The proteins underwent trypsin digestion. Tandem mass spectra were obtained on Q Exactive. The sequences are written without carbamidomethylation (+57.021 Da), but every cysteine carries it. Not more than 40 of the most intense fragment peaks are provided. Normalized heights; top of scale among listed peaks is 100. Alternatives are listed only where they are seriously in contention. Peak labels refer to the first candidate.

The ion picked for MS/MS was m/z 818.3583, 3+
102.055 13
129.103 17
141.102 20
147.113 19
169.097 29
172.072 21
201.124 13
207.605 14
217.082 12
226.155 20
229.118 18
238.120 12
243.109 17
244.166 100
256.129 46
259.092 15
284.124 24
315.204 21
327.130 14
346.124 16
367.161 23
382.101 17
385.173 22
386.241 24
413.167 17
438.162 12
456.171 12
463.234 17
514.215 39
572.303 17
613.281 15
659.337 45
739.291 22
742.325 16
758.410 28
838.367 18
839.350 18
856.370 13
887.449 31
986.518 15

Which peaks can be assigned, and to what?
147.11 (y1 +K), 244.17 (y2 +P), 315.20 (y3 +A), 386.24 (y4 +A), 572.30 (y6 +AD), 659.34 (y7 +S), 758.41 (y8 +V), 887.45 (y9 +E), 986.52 (y10 +V), 382.10 (b3 +S(+79.97)DV), 129.10 (y1-H2O), 226.16 (y2-H2O), 284.12 (b3-H3PO4), 413.17 (b4-H3PO4), 856.37 (b8-H3PO4), 141.10 (PA-CO internal), 169.10 (PA internal), 201.12 (TV internal), 217.08 (SE internal), 229.12 (VE internal), 238.12 (PAS-H2O internal), 256.13 (PAS internal), 259.09 (EE internal), 346.12 (SEE internal), 385.17 (PASE internal), 514.22 (PASEE internal), 613.28 (PASEEV internal), 102.06 (Imm-E)

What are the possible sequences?
#1 S(+79.97)DVEENTVPASEEVEVSADAAPK: strong